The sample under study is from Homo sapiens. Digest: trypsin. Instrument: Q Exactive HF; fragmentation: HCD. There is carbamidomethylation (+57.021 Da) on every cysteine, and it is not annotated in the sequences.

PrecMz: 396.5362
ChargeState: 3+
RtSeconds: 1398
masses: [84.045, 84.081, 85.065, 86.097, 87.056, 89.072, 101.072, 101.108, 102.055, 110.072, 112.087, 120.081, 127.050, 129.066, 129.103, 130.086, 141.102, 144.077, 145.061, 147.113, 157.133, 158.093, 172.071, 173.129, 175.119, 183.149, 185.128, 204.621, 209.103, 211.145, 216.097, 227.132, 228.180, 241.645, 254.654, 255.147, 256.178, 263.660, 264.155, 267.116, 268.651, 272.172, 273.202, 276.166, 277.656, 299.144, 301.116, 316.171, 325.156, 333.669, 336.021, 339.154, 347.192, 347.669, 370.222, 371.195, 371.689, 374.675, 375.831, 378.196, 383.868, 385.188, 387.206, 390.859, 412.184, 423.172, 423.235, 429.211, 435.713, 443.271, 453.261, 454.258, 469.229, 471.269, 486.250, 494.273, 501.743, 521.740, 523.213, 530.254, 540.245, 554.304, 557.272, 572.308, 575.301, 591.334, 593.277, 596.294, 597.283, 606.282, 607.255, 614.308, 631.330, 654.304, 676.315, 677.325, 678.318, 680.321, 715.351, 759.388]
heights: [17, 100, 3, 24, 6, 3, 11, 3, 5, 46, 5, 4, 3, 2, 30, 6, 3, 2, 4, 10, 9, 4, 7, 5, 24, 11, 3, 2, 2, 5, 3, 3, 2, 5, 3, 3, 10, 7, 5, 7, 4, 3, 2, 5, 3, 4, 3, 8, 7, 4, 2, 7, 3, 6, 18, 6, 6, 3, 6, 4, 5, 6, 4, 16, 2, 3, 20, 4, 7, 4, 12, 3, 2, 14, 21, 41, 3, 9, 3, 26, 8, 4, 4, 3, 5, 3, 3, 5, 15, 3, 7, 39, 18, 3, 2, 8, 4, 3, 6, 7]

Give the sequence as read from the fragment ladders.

The precursor appears at m/z 396.5362 with charge 3+; its neutral mass is 1186.587 Da.

y series, C-terminal residue first, counted from water plus a proton (19.018):
y1 175.119: +156.101 = R
y2 276.166: +101.047 = T
y3 423.235: +147.069 = F
y4 494.273: +71.038 = A
y5 631.330: +137.057 = H
y6 759.388: +128.058 = Q
From the last y ion to the whole peptide (MH+): 428.21 = a gap that this step does not resolve

The b series goes from the N-terminus, and its starting value is a proton (1.007):
b 429.211: +428.204 = a gap that this step does not resolve
b 557.272: +128.061 = Q

That gives <428.204>QHAFTR; these steps do not settle the rest.

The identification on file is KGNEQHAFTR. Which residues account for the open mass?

428.204 Da is KGNE, whose residues add up to 428.202.
Peptide mass: 1186.584 Da (calculated).

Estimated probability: 99%
Marked peaks: 175.12 (y1) | 276.17 (y2) | 423.24 (y3) | 494.27 (y4) | 631.33 (y5) | 316.17 (y5++) | 759.39 (y6) | 501.74 (y8++) | 530.25 (y9++) | 429.21 (b4) | 557.27 (b5) | 347.67 (b6++) | 158.09 (y1-NH3) | 614.31 (y5-NH3) | 371.20 (y6-H2O++) | 371.69 (y6-NH3++) | 435.71 (y7-H2O++) | 521.74 (y9-NH3++) | 412.18 (b4-NH3) | 540.25 (b5-NH3) | 676.32 (b6-H2O) | 339.15 (b6-NH3++) | 374.68 (b7-NH3++) | 101.11 (a1) | 272.17 (a3) | 390.86 (p-NH3+++) | 301.12 (int. GNE) | 84.05 (E-H2O immonium) | 84.08 (K-NH3 immonium) | 87.06 (N immonium) | 101.07 (Q immonium) | 102.06 (E immonium) | 110.07 (H immonium) | 112.09 (R-NH3 immonium) | 120.08 (F immonium)